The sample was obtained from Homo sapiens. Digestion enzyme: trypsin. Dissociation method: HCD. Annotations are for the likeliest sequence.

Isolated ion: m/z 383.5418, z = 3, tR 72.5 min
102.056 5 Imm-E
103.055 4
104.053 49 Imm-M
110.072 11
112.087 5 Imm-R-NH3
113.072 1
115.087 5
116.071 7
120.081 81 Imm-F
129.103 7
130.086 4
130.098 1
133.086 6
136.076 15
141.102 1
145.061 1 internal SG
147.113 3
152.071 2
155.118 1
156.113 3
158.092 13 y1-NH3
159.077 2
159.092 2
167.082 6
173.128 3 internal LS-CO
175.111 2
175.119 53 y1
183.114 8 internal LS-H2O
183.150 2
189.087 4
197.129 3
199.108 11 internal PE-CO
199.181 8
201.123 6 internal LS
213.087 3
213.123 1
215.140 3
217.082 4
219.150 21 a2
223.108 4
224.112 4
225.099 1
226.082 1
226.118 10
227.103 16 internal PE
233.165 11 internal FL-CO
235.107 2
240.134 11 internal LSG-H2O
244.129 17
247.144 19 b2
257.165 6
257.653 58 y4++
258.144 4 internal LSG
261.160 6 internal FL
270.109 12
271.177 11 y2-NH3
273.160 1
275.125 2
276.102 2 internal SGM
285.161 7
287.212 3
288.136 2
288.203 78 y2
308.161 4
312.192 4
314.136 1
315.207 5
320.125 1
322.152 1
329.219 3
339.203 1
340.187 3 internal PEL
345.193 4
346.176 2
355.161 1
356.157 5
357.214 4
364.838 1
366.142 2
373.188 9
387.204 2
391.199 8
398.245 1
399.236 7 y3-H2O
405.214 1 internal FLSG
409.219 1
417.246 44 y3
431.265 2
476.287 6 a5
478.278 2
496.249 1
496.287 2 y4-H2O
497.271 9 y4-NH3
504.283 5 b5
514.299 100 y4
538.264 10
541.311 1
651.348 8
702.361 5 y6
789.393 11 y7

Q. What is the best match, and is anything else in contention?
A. VFLSGMPELR
ID confidence: confident